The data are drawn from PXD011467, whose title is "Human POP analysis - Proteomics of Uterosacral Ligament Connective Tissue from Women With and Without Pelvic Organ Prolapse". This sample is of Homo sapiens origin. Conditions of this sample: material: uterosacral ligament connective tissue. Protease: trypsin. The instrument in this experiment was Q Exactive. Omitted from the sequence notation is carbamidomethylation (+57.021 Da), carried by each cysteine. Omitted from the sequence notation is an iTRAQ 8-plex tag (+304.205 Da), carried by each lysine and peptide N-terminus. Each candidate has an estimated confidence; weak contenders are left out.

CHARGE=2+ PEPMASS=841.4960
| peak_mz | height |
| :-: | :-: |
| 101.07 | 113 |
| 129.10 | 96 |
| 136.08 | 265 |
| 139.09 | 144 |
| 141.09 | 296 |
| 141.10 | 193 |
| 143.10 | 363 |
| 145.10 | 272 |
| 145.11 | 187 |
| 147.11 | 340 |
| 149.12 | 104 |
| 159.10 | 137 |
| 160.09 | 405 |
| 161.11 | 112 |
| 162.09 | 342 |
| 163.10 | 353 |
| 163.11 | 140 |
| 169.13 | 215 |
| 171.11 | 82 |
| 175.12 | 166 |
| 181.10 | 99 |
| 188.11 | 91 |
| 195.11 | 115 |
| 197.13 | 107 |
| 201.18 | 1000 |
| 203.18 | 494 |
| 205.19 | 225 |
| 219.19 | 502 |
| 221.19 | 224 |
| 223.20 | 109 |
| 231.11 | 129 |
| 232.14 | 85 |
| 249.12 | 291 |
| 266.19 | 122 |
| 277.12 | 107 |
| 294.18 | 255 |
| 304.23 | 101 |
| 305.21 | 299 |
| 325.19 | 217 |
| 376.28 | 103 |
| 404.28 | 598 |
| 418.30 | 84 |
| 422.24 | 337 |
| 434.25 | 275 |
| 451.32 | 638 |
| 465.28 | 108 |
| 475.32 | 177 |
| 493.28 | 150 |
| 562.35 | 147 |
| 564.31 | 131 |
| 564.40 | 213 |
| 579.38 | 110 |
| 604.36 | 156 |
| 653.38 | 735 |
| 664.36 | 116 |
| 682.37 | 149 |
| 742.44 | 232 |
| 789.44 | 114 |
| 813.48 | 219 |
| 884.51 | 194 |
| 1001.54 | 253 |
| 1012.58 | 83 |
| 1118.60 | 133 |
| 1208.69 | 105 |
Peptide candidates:
#1 VAEGQTLDLK: 90%
Modified residues: only the fixed ones | Organism: Homo sapiens | Stretches of unproven order: G4-Q5, T6-D8
Fragment matches:
* 451.32 = y1
* 564.40 = y2
* 404.28 = b1
* 475.32 = b2
* 604.36 = b3
* 789.44 = b5
* 1118.60 = b8
* 376.28 = a1
* 101.07 = imm. Q
* 305.21 = intact tag